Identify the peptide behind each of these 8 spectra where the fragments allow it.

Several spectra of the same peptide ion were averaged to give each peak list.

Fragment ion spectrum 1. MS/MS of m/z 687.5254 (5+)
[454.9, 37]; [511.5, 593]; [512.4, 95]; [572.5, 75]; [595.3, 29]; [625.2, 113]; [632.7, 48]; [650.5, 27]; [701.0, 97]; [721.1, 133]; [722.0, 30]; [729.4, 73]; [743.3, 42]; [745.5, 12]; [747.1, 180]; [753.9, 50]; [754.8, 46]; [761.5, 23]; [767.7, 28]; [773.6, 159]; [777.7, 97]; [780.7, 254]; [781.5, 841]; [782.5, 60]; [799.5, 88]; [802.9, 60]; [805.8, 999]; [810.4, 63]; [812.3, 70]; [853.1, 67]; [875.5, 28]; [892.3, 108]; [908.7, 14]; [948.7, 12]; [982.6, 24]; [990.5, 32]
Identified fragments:
454.9 y7++
511.5 y8++
721.1 b12-H3PO4++
777.7 b13-H3PO4++
780.7 y6+
892.3 y14++
ID: SKHIYQRDDVS(+79.97)EIC(+57.02)DNEKDIKLEDYLK 0.50; alternatively S(+79.97)KHIYQRDDVSEIC(+57.02)DNEKDIKLEDYLK 0.30; alternatively SKHIY(+79.97)QRDDVSEIC(+57.02)DNEKDIKLEDYLK 0.05

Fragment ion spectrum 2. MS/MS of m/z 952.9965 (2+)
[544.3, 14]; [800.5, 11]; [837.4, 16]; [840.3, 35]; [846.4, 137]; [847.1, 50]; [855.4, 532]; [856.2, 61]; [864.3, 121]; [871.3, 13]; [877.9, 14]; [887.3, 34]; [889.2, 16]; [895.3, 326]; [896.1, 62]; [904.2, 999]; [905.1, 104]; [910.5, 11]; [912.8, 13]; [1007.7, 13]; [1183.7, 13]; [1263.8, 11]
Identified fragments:
544.3 y5-H3PO4+
800.5 y7-H3PO4+
846.4 y14-H3PO4++
895.3 y14++
904.2 parent-H3PO4++
1263.8 b10+
ID: DKKS(+79.97)LILEKKSQIS(+79.97)K 0.30; alternatively DKKS(+79.97)LILEKKS(+79.97)QISK 0.25

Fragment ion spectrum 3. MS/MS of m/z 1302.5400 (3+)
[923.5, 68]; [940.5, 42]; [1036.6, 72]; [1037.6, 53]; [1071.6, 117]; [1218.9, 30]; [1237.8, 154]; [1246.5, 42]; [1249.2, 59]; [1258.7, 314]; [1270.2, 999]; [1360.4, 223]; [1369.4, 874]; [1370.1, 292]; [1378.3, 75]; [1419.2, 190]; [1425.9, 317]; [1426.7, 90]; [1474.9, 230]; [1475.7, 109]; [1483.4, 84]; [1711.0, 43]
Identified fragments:
940.5 b9-H2O+
1071.6 b10+
1246.5 y21-H2O++
1270.2 parent-H3PO4+++
1360.4 y23-H2O++
1369.4 y23++ or y24-H3PO4++
1425.9 y25-H3PO4++
1474.9 y25++
1483.4 y26-H3PO4++ or b26-H2O++
ID: GSINDENLDIPNNC(+57.02)DTSHNNNNNS(+79.97)IHGDNNVFEK 0.20; alternatively GSINDENLDIPNNC(+57.02)DTS(+79.97)HNNNNNSIHGDNNVFEK 0.20; alternatively GSINDENLDIPNNC(+57.02)DT(+79.97)SHNNNNNSIHGDNNVFEK 0.10

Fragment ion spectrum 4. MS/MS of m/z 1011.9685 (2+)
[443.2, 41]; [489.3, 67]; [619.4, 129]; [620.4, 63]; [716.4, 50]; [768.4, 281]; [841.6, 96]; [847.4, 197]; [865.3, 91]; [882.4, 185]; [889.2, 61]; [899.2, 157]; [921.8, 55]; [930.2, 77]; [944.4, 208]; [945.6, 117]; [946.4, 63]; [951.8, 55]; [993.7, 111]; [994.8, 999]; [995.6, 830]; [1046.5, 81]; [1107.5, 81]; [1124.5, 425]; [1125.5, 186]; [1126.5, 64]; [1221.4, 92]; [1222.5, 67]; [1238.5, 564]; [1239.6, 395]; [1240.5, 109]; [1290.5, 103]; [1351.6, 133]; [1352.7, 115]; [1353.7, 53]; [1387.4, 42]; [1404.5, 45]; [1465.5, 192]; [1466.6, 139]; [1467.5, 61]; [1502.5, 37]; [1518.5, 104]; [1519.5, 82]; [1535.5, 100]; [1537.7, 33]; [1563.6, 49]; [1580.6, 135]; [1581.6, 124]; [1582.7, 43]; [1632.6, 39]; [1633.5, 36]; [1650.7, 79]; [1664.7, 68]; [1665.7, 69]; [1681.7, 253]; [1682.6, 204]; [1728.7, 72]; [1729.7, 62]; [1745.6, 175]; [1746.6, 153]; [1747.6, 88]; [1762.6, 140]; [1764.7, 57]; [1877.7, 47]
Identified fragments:
443.2 b4+
619.4 y5+
620.4 y5+ isotope
716.4 y6-NH3+
768.4 b7-NH3+
841.6 y14++
847.4 y7+
882.4 b8-NH3+
899.2 b8+
944.4 y8-NH3+
945.6 y8-NH3+ isotope
1107.5 y9-NH3+
1124.5 y9+
1125.5 y9+ isotope
1221.4 y10-NH3+
1222.5 y10-NH3+ isotope
1238.5 y10+
1239.6 y10+ isotope
1290.5 b11+
1351.6 y11+
1352.7 y11+ isotope
1387.4 b12-NH3+
1404.5 b12+
1465.5 y12+
1466.6 y12+ isotope
1518.5 b13-NH3+
1519.5 b13-NH3+ isotope
1535.5 b13+
1563.6 y13-NH3+
1580.6 y13+
1581.6 y13+ isotope
1632.6 b14-NH3+
1633.5 b14-NH3+ isotope
1664.7 y14-NH3+
1665.7 y14-NH3+ isotope
1681.7 y14+
1682.6 y14+ isotope
1745.6 b15-NH3+
1746.6 b15-NH3+ isotope
1762.6 b15+
ID: NNITDNLNYNNNMNINK 0.99
Mods: none; Monoisotopic mass: 2021.9225 Da

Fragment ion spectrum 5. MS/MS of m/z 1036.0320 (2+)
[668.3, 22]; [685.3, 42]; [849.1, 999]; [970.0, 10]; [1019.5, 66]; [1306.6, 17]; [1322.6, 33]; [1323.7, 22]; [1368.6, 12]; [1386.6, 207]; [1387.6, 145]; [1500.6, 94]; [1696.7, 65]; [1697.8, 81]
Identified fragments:
668.3 b6-NH3+
685.3 b6+
849.1 y16++
1322.6 b12+
1323.7 b12+ isotope
1368.6 y13-H2O+
1386.6 y13+
1387.6 y13+ isotope
1500.6 y14+
1696.7 y16+
1697.8 y16+ isotope
ID: NIFPVNPNNNVVSNINSSK 0.60

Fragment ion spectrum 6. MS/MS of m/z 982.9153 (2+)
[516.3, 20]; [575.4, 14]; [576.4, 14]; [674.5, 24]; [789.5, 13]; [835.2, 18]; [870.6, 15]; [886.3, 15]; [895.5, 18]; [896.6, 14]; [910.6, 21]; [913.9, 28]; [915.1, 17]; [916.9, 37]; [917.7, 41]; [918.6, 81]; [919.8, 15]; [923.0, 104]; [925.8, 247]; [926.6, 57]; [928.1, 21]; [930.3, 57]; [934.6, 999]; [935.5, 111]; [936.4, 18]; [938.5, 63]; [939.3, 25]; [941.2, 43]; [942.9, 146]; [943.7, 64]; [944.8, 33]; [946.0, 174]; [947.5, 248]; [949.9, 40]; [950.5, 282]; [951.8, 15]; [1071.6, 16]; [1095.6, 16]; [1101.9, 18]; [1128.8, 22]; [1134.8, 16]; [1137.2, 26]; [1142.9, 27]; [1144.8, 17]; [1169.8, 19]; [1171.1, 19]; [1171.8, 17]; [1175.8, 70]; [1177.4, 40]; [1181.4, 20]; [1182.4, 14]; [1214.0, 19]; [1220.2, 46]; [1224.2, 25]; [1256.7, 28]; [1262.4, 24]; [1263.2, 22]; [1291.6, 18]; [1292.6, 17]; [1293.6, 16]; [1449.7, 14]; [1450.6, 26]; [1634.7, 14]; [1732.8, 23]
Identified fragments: no ion series assigned
ID: unidentified

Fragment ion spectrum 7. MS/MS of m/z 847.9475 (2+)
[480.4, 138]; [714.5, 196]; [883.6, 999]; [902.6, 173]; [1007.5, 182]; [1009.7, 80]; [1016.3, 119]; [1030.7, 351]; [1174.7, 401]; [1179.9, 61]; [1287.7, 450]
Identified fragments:
480.4 b5-H3PO4+
714.5 b7-H3PO4+
883.6 y8+
1009.7 a9+
1030.7 y9+
1174.7 y11+
1287.7 y12+
ID: T(+79.97)LILGSFPQAGEILR 0.90
Mods: phosphorylation on T1; Monoisotopic mass: 1693.8804 Da

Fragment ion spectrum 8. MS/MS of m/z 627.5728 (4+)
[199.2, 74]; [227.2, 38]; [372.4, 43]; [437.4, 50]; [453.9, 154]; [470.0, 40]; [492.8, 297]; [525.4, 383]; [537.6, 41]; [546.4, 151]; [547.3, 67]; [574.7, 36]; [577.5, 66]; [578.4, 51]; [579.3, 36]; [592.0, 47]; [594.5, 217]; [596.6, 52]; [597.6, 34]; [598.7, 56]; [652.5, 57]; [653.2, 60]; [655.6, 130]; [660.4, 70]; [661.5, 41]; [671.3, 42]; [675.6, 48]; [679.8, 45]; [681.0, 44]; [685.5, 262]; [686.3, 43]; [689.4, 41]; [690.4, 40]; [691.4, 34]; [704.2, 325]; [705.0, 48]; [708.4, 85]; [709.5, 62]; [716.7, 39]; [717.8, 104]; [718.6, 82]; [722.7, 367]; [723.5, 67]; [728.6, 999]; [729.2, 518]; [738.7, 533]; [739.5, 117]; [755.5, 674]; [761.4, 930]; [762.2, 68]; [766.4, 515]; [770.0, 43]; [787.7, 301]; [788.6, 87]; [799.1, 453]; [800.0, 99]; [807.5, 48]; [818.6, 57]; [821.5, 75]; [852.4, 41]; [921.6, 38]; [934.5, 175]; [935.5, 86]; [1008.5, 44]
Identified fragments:
199.2 a2+
227.2 b2+
492.8 y12-H3PO4+++ or y11+++
525.4 y12+++
655.6 y10++
685.5 y17-H3PO4+++ or y16+++
689.4 b6-H2O+
728.6 y18-H3PO4+++
738.7 y11++ or y12-H3PO4++
761.4 b13++ or y18+++
787.7 y12++
799.1 y19+++
821.5 b7+
934.5 b8+
935.5 b8+ isotope
ID: IIEVHDNIPS(+79.97)PIIKDYYNKR 0.85; alternatively IIEVHDNIPSPIIKDYY(+79.97)NKR 0.05
Mods: phosphorylation on S10; Monoisotopic mass: 2506.2621 Da

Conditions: The specimen is from Plasmodium falciparum. Precursors were fragmented using CID. Fragment m/z values are accurate only to about 0.5.